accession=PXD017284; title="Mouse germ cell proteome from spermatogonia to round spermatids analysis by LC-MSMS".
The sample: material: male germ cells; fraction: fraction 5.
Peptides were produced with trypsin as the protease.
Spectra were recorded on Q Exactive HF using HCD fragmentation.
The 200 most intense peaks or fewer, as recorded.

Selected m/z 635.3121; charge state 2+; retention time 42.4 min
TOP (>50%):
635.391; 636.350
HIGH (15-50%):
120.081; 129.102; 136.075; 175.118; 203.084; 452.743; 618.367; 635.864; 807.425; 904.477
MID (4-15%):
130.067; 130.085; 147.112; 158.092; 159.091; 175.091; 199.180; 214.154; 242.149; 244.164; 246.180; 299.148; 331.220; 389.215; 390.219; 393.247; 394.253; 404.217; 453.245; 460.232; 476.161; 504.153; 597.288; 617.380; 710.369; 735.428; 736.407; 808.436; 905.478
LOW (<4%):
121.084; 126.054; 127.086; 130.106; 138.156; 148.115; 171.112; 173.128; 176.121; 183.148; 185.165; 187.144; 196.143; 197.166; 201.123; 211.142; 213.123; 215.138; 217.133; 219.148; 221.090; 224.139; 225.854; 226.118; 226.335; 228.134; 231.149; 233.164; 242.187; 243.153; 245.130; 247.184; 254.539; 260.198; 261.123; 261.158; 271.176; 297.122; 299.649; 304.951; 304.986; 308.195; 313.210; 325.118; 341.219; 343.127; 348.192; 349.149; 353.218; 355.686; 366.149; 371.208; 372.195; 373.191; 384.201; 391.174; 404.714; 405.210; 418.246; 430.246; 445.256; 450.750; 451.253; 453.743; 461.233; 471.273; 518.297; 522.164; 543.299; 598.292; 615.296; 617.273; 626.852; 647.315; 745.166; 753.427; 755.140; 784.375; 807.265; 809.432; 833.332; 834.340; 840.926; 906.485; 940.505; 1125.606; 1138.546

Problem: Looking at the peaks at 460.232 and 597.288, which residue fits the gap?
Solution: For a gap of 137.056, the match is histidine (H), with residue mass 137.059.

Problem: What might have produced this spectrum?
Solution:
#1 MAYPPLHGPMR	secure

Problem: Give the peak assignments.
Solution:
136.075	imm Y
452.743	y8²⁺
175.118	y1
904.477	y8
807.425	y7
203.084	b2
460.232	y4
404.217	y7²⁺
175.091	a2
453.245	y8²⁺ M+1
905.478	y8 M+1
597.288	y5
808.436	y7 M+1
299.148	y5²⁺
158.092	y1-NH3
710.369	y6
461.233	y4 M+1
183.148	int. PL-CO
598.292	y5 M+1
906.485	y8 M+2
453.743	y8²⁺ M+2
211.142	int. PL
308.195	int. PPL
404.714	y7²⁺ M+1
445.256	int. PPLH
299.649	y5²⁺ M+1
176.121	y1 M+1
366.149	b3
261.123	int. YP
355.686	y6²⁺
809.432	y7 M+2

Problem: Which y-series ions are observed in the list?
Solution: y1, y4, y5, y6, y7 and y8.

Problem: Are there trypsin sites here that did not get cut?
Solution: No missed cleavages.

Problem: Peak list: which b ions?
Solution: b2 and b3.

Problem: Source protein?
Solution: Protein PRRC2C (Prrc2c, Q3TLH4), residues 257 to 267.